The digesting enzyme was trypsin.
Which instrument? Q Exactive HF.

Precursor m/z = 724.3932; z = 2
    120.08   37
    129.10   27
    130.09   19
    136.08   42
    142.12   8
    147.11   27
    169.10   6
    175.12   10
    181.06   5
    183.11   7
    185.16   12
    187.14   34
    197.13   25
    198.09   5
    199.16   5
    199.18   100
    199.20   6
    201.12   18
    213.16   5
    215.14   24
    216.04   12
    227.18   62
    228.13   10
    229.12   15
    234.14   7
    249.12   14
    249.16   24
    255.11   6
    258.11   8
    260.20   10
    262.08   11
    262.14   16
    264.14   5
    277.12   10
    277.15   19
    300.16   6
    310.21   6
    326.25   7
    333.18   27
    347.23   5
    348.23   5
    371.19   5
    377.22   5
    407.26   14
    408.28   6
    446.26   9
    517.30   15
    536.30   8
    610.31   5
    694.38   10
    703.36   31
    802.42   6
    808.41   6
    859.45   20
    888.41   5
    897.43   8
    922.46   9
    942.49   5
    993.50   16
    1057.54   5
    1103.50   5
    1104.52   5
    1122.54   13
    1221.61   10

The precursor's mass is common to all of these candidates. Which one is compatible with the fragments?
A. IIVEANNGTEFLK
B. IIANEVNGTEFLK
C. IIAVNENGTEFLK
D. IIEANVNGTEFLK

IIVEANNGTEFLK (A). Matched b and y ion counts: 12 for A, 8 for B, 8 for C and 8 for D.

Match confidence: 99%
Fragment matches:
  199.18 a2+
  227.18 b2+
  120.08 immonium F
  147.11 y1+
  129.10 y1-H2O+
  130.09 y1-NH3+
  993.50 y9+
  407.26 y3+
  1122.54 y10+
  694.38 y6+
  260.20 y2+
  1221.61 y11+
  922.46 y8+
  536.30 y4+
  326.25 b3+
  808.41 y7+
  300.16 internal VEA
Probable second peptide in the scan: ITLNM[+15.9949]GVGEAIADK (2+), giving b2+ 215.14, y2+ 262.14, y3+ 333.18, y4+ 446.26, y5+ 517.30, y7+ 703.36, b8+ 802.42, y9+ 859.45